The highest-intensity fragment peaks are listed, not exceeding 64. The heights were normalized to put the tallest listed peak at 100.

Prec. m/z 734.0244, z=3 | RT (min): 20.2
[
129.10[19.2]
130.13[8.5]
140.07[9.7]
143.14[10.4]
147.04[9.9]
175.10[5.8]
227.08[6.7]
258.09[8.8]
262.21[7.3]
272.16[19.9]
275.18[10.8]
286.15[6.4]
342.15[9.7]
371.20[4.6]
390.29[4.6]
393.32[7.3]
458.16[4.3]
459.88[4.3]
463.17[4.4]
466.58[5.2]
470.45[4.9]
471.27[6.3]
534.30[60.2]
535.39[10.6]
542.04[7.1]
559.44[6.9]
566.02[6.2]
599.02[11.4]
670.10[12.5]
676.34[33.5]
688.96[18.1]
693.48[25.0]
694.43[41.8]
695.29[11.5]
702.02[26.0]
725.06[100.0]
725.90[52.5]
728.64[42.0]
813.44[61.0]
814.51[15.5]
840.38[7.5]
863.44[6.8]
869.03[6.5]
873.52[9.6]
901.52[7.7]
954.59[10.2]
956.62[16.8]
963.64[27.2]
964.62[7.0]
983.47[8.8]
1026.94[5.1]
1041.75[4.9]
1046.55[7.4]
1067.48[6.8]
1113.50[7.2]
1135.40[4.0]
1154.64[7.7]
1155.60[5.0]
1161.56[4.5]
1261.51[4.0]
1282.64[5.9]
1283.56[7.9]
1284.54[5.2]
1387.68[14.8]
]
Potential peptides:
1. WRNGEAVPEDEQISAKDQK (confidence 99%)
Monoisotopic mass: 2199.0556 Da
Order taken from the database: W1-V7, P8-E9, Q12-I13, S14-K16
Matched peaks: 129.10 y1-H2O, 147.04 y1, 258.09 b4(2+) or y2-NH3, 275.18 y2, 390.29 y3, 676.34 y6, 694.43 y12(2+), 813.44 b7, 814.51 b7 iso1, 863.44 y16-H2O(2+), 954.59 b17-H2O(2+), 963.64 b17(2+), 1046.55 y9, 1154.64 b10, 1155.60 b10 iso1, 1161.56 y10, 1283.56 b11, 1284.54 b11 iso1, 1387.68 y12

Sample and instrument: Taxonomy: Mus musculus. Sample details: strain: Swiss; material: brain synaptic membrane fraction; time: postnatal day 15; extract: co-immunoprecipitation, on-bead tryptic digest. The digesting enzyme was trypsin. Spectra were recorded on Orbitrap Fusion using HCD fragmentation. Fragments were measured at unit resolution, so match them within 0.5 m/z.